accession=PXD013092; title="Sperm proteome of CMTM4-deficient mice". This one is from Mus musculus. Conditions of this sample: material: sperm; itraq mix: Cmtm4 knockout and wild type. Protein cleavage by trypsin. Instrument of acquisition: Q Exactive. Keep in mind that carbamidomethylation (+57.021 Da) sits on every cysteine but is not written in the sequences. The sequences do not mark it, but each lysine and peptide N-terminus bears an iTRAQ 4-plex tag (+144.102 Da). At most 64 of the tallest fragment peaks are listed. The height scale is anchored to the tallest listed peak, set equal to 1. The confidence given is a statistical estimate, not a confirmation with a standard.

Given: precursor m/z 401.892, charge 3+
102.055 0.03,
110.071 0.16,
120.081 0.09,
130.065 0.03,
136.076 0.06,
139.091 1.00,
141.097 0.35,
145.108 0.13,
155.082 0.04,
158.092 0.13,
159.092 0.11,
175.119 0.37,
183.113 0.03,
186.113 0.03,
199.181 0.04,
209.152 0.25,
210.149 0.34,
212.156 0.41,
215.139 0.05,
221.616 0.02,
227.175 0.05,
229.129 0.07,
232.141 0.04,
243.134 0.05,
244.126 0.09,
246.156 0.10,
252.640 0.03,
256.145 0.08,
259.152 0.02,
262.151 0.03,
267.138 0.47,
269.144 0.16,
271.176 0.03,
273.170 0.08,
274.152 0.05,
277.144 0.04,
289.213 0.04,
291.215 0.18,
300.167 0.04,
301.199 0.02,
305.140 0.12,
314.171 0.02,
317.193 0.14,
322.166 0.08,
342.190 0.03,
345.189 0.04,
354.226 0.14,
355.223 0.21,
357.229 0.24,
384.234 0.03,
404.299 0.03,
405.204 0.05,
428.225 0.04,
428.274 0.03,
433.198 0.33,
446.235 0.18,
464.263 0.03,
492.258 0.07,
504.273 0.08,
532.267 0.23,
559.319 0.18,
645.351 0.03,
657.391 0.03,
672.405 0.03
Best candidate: CQVLLEAAR 0.99
PTMs: only the fixed ones; Monoisotopic mass: 1202.6563 Da; Matched intensity: 31%; Protein: 4-trimethylaminobutyraldehyde dehydrogenase (Aldh9a1, Q9JLJ2); Protein positions: 74-82; Observed mass: 1202.654 Da
Marked peaks:
m/z 175.119: y1
m/z 433.198: b2
m/z 532.267: b3
m/z 559.319: y5
m/z 446.235: y4
m/z 317.193: y3
m/z 158.092: y1-NH3
m/z 145.108: cleaved tag
m/z 305.140: b1
m/z 246.156: y2
m/z 504.273: a3
m/z 229.129: y2-NH3
m/z 405.204: a2
m/z 428.225: y4-H2O
m/z 300.167: y3-NH3
m/z 277.144: a1
m/z 102.055: E immonium
m/z 645.351: b4
m/z 672.405: y6
m/z 314.171: LEA internal